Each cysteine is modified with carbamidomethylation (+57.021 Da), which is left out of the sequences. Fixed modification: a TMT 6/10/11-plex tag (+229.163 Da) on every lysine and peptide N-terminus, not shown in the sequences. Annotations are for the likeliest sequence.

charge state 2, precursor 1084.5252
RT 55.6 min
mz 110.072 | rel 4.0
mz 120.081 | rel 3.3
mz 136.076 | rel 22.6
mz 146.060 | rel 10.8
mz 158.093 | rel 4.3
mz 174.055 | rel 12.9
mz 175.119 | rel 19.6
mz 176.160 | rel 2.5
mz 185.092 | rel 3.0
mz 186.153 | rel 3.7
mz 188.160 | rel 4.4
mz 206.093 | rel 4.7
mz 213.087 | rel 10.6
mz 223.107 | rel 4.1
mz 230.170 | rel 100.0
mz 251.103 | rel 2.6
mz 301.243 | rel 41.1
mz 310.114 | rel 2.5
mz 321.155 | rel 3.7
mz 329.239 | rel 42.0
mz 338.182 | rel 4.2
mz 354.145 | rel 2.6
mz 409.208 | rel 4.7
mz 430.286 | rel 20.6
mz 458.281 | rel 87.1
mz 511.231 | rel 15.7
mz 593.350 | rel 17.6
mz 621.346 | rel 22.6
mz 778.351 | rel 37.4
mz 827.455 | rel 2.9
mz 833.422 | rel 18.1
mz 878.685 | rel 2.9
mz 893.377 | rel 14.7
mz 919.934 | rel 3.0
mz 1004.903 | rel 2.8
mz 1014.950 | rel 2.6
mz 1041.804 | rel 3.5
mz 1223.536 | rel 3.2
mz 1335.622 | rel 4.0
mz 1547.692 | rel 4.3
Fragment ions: {"y1": 175.119, "y2": 338.182, "y5": 778.351, "y6": 893.377, "y10": 1335.622, "y12": 1547.692, "b1": 329.239, "b2": 458.281, "b3": 621.346, "b5": 833.422, "y1-NH3": 158.093, "y2-NH3": 321.155, "y3-NH3": 511.231, "a1": 301.243, "a2": 430.286, "a3": 593.350, "int(PD-CO)": 185.092, "int(PD)": 213.087, "int(SY-CO)": 223.107, "int(SY)": 251.103, "int(YW[Trp->Kynurenin])": 354.145, "imm. Y": 136.076, "whole tag": 230.170}
ID: VEYPDLTIDDSYW[Trp->Kynurenin]YR, probability 90%
Precursor mass error: +2.1 ppm
Cleavages seen: 8 of 14
Taxon: Mus musculus
Neutral mass: 2167.036 Da

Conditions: The biological source of the sample is Mus musculus. Experimental condition: strain: C57BL/6 background; material: tibialis anterior muscle; health: mixed: healthy and Duchenne muscular dystrophy models; multiplexed genotypes: wild type, mdx, mdx52 (3 mice each); fraction: IEF fraction 04. Peptides were produced with trypsin as the protease. Spectra were acquired by HCD fragmentation; the instrument was Q Exactive.